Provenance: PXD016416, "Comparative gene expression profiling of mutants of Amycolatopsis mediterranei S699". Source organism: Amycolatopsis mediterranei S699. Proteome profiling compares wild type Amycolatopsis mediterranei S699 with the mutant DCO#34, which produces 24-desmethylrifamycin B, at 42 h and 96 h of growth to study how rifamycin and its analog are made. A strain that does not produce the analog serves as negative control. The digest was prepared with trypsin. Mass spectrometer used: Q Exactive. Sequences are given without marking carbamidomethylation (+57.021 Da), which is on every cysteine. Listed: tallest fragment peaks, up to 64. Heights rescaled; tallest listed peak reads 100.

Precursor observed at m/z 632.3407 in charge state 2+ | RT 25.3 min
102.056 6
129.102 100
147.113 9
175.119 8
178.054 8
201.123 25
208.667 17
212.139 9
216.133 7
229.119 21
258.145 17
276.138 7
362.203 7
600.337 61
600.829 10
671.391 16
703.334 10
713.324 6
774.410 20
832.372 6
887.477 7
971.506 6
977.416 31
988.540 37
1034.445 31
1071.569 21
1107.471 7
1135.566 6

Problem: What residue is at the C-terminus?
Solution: Lysine (K)

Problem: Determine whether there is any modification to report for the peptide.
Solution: Yes, record oxidation on M2.

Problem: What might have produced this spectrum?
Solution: KM[Oxidation]TINALNSGAK (99%)

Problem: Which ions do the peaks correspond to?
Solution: 147.113 y1; 362.203 y4; 774.410 y8; 988.540 y10; 1135.566 y11; 276.138 b2; 129.102 y1-18; 201.123 y2-17; 258.145 y3-17; 212.139 b2-64; 600.337 prec-64^2